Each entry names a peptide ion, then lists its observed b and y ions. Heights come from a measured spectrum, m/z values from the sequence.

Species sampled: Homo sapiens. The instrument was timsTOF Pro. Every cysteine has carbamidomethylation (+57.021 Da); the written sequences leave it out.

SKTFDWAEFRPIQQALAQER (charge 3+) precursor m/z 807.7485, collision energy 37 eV
    579.277; I=564 "b5"
    634.807; I=999 "b10^2"
    687.378; I=305 "y6"
    728.905; I=320 "y12^2"
    793.426; I=450 "y13^2"
    828.944; I=717 "y14^2"
    921.984; I=640 "y15^2"
    943.496; I=579 "y8"
    959.994; I=709 "b16^2"
    979.498; I=602 "y16^2"
    1053.032; I=610 "y17^2"
    1103.556; I=610 "y18^2"

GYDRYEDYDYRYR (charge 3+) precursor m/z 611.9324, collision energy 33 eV
    329.177; I=686 "y4^2"
    338.182; I=581 "y2"
    468.222; I=850 "y6^2"
    492.220; I=604 "b4"
    590.257; I=365 "y8^2"
    657.347; I=246 "y4"
    671.789; I=999 "y9^2"
    772.374; I=611 "y5"
    784.326; I=380 "b6"
    899.353; I=350 "b7"
    1177.443; I=432 "b9"

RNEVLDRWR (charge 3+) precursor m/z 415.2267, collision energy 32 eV
    271.151; I=999 "b2"
    361.198; I=802 "y2"
    373.209; I=576 "y5^2"
    400.194; I=613 "b3"
    422.743; I=787 "y6^2"
    499.262; I=620 "b4"
    544.286; I=984 "y8^2"
    612.346; I=554 "b5"
    632.326; I=306 "y4"
    727.373; I=379 "b6"

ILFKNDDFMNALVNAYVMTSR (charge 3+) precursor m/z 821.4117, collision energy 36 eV
    227.175; I=177 "b2"
    262.151; I=132 "y2"
    363.199; I=25 "y3"
    374.244; I=281 "b3"
    471.229; I=309 "y8^2"
    494.239; I=541 "y4"
    562.776; I=168 "b9^2"
    577.305; I=135 "y10^2"
    593.308; I=190 "y5"
    612.824; I=215 "y11^2"
    619.797; I=632 "b10^2"
    655.316; I=999 "b11^2"
    669.845; I=28 "y12^2"
    711.858; I=273 "b12^2"
    731.409; I=94 "b6"
    735.366; I=144 "y13^2"
    756.371; I=536 "y6"
    761.392; I=116 "b13^2"
    818.414; I=240 "b14^2"
    827.408; I=356 "y7"
    846.436; I=121 "b7"
    853.932; I=190 "b15^2"
    941.451; I=706 "y8"
    993.504; I=345 "b8"
    1040.519; I=508 "y9"
    1050.518; I=207 "b18^2"
    1118.530; I=55 "y19^2"
    1124.544; I=152 "b9"
    1153.603; I=232 "y10"
    1224.641; I=185 "y11"
    1238.587; I=132 "b10"
    1309.625; I=177 "b11"
    1338.683; I=237 "y12"
    1422.709; I=28 "b12"

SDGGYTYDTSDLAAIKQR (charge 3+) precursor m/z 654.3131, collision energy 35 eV
    317.109; I=645 "b4"
    544.357; I=999 "y4"
    551.814; I=584 "y10^2"
    615.394; I=500 "y5"
    686.431; I=476 "y6"
    690.859; I=592 "y12^2"
    799.515; I=284 "y7"
    914.542; I=384 "y8"
    1102.621; I=653 "y10"
    1217.648; I=430 "y11"
    1380.712; I=369 "y12"

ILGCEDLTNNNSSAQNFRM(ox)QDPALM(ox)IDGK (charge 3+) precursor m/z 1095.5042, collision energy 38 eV
    688.297; I=622 "b6"
    902.429; I=650 "b8"
    1020.977; I=999 "y18^2"
    1077.999; I=657 "y19^2"
    1130.515; I=705 "b10"
    1244.558; I=538 "b11"
    1250.576; I=587 "y11"

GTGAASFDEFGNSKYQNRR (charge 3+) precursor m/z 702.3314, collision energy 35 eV
    287.135; I=740 "b4"
    358.172; I=583 "b5"
    699.847; I=999 "y11^2"
    736.385; I=731 "y5"
    757.361; I=897 "y12^2"
    874.411; I=721 "y14^2"
    909.930; I=657 "y15^2"
    945.448; I=407 "y16^2"
    951.512; I=472 "y7"
    973.959; I=83 "y17^2"

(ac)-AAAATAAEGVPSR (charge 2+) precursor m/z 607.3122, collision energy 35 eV
    256.129; I=759 "b3"
    359.204; I=634 "y3"
    458.272; I=999 "y4"
    644.336; I=432 "y6"
    715.373; I=547 "y7"
    786.410; I=768 "y8"
    887.458; I=365 "y9"
    1029.532; I=317 "y11"

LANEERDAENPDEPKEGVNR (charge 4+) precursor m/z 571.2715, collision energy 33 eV
    400.225; I=336 "y7^2"
    445.252; I=596 "y4"
    522.259; I=692 "y9^2"
    570.786; I=999 "y10^2"
    574.294; I=557 "y5"
    702.389; I=855 "y6"
    799.442; I=855 "y7"
    828.385; I=355 "b7"
    928.485; I=605 "y8"
    1140.564; I=557 "y10"